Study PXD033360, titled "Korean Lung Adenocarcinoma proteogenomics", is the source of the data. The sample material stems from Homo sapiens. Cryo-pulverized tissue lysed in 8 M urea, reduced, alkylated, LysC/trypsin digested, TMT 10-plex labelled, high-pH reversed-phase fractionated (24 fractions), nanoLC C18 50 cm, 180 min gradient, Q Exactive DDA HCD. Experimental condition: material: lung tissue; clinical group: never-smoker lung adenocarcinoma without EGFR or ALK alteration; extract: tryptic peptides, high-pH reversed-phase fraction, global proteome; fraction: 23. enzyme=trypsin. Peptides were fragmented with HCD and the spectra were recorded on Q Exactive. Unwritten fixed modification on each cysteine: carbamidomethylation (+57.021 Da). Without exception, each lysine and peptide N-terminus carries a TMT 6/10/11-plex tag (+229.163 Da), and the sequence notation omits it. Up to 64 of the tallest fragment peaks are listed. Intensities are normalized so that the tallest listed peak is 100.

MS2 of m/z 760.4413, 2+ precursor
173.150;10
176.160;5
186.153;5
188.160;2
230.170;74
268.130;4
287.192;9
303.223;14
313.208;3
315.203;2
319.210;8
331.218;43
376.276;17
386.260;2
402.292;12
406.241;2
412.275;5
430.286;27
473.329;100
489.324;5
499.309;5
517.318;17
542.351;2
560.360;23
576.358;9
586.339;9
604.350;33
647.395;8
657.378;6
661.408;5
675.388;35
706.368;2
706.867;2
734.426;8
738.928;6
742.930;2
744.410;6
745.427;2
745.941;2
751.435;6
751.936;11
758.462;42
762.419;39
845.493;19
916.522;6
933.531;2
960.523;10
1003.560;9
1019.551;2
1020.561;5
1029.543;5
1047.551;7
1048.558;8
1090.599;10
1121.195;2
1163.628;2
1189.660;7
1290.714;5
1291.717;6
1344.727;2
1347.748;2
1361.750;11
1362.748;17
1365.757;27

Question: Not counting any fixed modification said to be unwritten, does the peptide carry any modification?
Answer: Modifications to report: none.

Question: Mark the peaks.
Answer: y1 at 376.276 | y2 at 473.329 | y3 at 560.360 | y4 at 661.408 | y5 at 758.462 | y6 at 845.493 | y7 at 916.522 | y8 at 1003.560 | y9 at 1090.599 | y10 at 1189.660 | b1 at 331.218 | b2 at 430.286 | b3 at 517.318 | b4 at 604.350 | b5 at 675.388 | b6 at 762.419 | b8 at 960.523 | b9 at 1047.551 | y3-H2O at 542.351 | b2-H2O at 412.275 | b3-H2O at 499.309 | b4-H2O at 586.339 | b5-H2O at 657.378 | b6-H2O at 744.410 | b9-H2O at 1029.543 | a1 at 303.223 | a2 at 402.292 | a3 at 489.324 | a4 at 576.358 | a5 at 647.395 | a6 at 734.426 | a9 at 1019.551 | prec-H2O²⁺ at 751.435 | whole tag at 230.170 | prec-H2O²⁺+i at 751.936 | b9+i at 1048.558

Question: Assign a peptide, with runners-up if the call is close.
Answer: TVSSASPTSPK - 99%

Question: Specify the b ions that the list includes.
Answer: b1, b2, b3, b4, b5, b6, b8 and b9.

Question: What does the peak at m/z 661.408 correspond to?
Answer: Assignment for m/z 661.408: y4, i.e. the last 4 residues (TSPK), charge 1+.

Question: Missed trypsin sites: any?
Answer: None.

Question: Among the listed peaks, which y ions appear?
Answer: y1, y2, y3, y4, y5, y6, y7, y8, y9 and y10.